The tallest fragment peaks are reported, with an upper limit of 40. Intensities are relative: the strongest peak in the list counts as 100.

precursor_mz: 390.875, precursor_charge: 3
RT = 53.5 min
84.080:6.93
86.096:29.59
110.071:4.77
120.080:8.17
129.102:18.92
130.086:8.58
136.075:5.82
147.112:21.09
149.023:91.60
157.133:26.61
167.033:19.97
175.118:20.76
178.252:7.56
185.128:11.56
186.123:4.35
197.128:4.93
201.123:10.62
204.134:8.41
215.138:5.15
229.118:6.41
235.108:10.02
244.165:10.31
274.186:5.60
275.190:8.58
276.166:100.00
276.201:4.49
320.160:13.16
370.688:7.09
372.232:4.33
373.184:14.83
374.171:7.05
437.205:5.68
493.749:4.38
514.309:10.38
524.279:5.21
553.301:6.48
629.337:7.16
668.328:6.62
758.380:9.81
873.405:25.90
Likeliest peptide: LALDEDNRPK (very strong, 99%)
Calculated mass: 1169.6041 Da; Matched intensity: 35%; Observed mass: 1169.603 Da; Residues whose order the peaks leave open: L1-A2, N7-R8
Peak assignments:
147.112,y1
244.165,y2
514.309,y4
629.337,y5
758.380,y6
873.405,y7
437.205,y7++
493.749,y8++
185.128,b2
129.102,y1-H2O
130.086,y1-NH3
370.688,y6-H2O++
157.133,a2
84.080,Imm-K-NH3
86.096,Imm-L/I

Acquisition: Conditions of this sample: organism: Saccharomyces cerevisiae. Digestion: trypsin. Spectra were acquired by HCD fragmentation.